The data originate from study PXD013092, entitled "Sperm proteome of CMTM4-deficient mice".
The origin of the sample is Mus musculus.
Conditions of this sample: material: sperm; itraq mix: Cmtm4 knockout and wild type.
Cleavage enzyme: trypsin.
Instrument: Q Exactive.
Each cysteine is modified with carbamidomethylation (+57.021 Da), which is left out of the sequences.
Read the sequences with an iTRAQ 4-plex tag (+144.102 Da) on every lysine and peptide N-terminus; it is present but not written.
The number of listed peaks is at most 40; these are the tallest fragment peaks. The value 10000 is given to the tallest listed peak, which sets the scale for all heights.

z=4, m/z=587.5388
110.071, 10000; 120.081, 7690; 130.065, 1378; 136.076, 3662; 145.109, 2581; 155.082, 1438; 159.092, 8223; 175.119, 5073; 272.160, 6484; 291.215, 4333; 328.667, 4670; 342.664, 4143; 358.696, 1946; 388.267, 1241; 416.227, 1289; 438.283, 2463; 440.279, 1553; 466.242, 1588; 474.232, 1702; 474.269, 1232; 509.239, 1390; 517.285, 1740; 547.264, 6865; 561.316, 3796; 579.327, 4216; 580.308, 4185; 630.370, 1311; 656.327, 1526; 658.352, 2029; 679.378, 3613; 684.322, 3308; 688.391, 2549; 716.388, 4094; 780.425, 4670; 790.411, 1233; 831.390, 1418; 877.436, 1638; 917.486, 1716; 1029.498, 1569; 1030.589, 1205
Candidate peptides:
- TWDHFWLNEGHTVYLER	near certain
Calculated monoisotopic mass: 2346.1303 Da
Observed mass: 2346.126 Da
Residues whose order the peaks leave open: T1-D3, L7-G10, Y14-E16
Interpreted peaks: 110.071 imm(H) | 120.081 imm(F) | 136.076 imm(Y) | 145.109 tag ion | 159.092 imm(W) | 175.119 y1 | 342.664 b4 2+ | 509.239 b6 2+ | 547.264 b3 | 580.308 y4 | 656.327 a4 | 679.378 y5 | 684.322 b4 | 780.425 y6 | 831.390 b5 | 917.486 y7